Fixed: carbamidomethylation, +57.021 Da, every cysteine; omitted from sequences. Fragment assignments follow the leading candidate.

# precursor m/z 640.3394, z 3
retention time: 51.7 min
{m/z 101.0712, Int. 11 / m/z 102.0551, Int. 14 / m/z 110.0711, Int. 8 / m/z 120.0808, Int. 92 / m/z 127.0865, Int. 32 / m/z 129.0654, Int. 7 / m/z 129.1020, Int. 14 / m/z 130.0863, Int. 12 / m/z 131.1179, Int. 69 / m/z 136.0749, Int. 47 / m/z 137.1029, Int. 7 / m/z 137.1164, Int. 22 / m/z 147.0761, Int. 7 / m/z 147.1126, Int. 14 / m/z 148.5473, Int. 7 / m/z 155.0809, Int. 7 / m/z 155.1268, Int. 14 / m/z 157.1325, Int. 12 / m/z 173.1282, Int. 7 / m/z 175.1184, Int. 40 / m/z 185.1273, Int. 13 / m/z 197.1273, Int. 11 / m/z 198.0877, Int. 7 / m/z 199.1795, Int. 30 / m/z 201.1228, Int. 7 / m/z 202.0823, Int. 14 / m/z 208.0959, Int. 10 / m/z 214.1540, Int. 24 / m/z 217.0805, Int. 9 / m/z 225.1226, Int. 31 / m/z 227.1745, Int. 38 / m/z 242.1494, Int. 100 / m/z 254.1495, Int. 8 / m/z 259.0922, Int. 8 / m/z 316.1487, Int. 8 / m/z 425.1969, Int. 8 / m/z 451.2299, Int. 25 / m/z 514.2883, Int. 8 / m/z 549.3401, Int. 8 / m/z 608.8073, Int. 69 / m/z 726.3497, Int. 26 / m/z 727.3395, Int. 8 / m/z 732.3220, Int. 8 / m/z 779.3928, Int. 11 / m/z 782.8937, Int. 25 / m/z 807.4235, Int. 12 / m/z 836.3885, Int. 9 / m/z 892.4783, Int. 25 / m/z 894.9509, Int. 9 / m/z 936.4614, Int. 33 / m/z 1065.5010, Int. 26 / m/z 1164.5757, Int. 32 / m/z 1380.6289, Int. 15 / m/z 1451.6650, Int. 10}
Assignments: 155.1268 y1 +K[Label:13C(6)15N(2)], 549.3401 y4 +ER[Label:13C(6)15N(4)]V, 807.4235 y6 +EE, 936.4614 y7 +E, 1065.5010 y8 +E, 1164.5757 y9 +V, 1380.6289 y11 +SE, 1451.6650 y12 +A, 726.3497 y12^2+, 782.8937 y13^2+ +L, 242.1494 b2 +IQ, 137.1164 y1-H2O, 894.9509 y15-NH3^2+, 225.1226 b2-NH3, 214.1540 a2, 316.1487 internal-SEV, 425.1969 internal-EER[Label:13C(6)15N(4)], 101.0712 imm(Q), 102.0551 imm(E)
Peptide: IQILASEVEEEEER[Label:13C(6)15N(4)]VK[Label:13C(6)15N(2)], 99%
Mods: a heavy SILAC label on R14 and a heavy SILAC label on K16 | Formula: C69[13C]12H137N15[15N]6O31 | Precursor error: -2.6 ppm | Share of listed intensity explained: 38% | Bond coverage: 10 of 15 | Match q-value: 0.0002 | Taxon: Homo sapiens | Observed mass: 1917.996 Da | Order not fixed by the main ion series: I1-Q2, S6-E7, E13-V15

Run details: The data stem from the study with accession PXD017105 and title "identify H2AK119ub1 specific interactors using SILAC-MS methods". The sample was sourced from Homo sapiens. Conditions of this sample: strain: HEK293T; material: nuclear extract pull-down; extract: mononucleosome pull-down, in-gel digest; bait: H2AK119ub1 mononucleosome and unmodified H2A mononucleosome mixed. Peptides were generated by digestion with trypsin. Instrument: Q Exactive, HCD.